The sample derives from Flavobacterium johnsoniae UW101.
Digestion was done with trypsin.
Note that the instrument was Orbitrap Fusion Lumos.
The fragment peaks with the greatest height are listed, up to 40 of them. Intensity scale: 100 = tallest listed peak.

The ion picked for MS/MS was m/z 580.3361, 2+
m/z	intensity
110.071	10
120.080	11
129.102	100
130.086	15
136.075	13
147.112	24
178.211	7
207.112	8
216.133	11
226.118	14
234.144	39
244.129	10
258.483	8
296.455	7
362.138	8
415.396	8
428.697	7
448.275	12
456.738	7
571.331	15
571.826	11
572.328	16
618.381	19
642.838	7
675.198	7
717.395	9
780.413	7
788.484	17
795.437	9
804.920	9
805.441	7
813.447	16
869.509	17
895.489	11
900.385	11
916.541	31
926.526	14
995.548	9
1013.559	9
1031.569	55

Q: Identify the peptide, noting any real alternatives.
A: KDGAGIGLTLSK
ID confidence: 0.99

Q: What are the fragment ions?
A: 129.102: y(1)-H2O, 1031.569: y(11), 234.144: y(2), 916.541: y(10), 147.112: y(1), 618.381: y(6), 788.484: y(8), 813.447: b(9), 130.086: y(1)-NH3, 571.331: precursor-H2O++, 226.118: b(2)-H2O, 926.526: b(10), 448.275: y(4), 571.826: precursor-NH3++, 216.133: a(2), 244.129: b(2), 1013.559: b(11), 795.437: b(9)-H2O, 995.548: b(11)-H2O

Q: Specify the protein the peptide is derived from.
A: histidine kinase (Fjoh_1333, A5FKA5), residues 404 to 415.

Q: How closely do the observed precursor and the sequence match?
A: The m/z calculates to 580.3377, so the error is -2.7 ppm.